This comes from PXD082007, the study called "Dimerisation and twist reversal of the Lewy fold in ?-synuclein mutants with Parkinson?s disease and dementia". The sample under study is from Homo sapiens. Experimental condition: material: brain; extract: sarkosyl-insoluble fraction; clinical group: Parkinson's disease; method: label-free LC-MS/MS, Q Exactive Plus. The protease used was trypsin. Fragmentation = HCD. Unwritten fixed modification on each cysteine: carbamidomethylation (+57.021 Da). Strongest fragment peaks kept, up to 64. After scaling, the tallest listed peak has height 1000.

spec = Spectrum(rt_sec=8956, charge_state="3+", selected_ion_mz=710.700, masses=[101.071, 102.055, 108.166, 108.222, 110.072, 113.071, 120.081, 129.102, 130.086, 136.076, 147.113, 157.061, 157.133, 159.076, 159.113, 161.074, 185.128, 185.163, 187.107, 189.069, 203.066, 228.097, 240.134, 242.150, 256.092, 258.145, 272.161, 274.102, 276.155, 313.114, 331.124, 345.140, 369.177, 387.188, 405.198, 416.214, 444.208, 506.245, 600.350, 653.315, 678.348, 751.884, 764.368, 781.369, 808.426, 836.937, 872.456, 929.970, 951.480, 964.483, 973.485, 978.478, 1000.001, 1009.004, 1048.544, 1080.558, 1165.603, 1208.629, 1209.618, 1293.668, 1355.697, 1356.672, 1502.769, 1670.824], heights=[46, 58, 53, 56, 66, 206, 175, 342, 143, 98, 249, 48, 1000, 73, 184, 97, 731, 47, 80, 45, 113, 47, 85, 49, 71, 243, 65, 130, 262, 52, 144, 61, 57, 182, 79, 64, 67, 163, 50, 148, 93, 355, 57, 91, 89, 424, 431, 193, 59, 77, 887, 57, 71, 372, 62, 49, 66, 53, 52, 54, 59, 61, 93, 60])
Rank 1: LASDAGIFFTRAVQFTEEK (prob. 99%)
Formula: C97H148N24O30
Calculated monoisotopic mass: 2129.0793 Da
Intensity explained: 81%
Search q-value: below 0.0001
From protein: Endophilin-B2 (SH3GLB2, Q9NR46)
Protein's organism: Homo sapiens
Measured neutral mass: 2129.078 Da
Residues whose order the peaks leave open: T10-R11, A12-V13
Peaks accounted for:
| m/z | ion |
|---|---|
| 101.071 | Imm-Q |
| 102.055 | Imm-E |
| 120.081 | Imm-F |
| 129.102 | y1-H2O |
| 130.086 | y1-NH3 |
| 147.113 | y1 |
| 157.133 | a2 |
| 159.076 | int(AS) |
| 185.128 | b2 |
| 203.066 | int(SD) |
| 242.150 | int(AGI) |
| 256.092 | int(ASD-H2O) |
| 258.145 | y2-H2O |
| 272.161 | b3 |
| 274.102 | int(ASD) |
| 276.155 | y2 |
| 331.124 | int(SDAG) |
| 345.140 | int(ASDA) |
| 369.177 | b4-H2O |
| 387.188 | b4 |
| 405.198 | y3 |
| 506.245 | y4 |
| 653.315 | y5 |
| 678.348 | y11++ |
| 751.884 | y12++ |
| 781.369 | y6 |
| 808.426 | y13++ |
| 836.937 | y14++ |
| 872.456 | y15++ |
| 929.970 | y16++ |
| 951.480 | y8 |
| 964.483 | y17-H2O++ |
| 973.485 | y17++ |
| 1000.001 | y18-H2O++ |
| 1009.004 | y18++ |
| 1208.629 | y10 |
| 1355.697 | y11 |
| 1502.769 | y12 |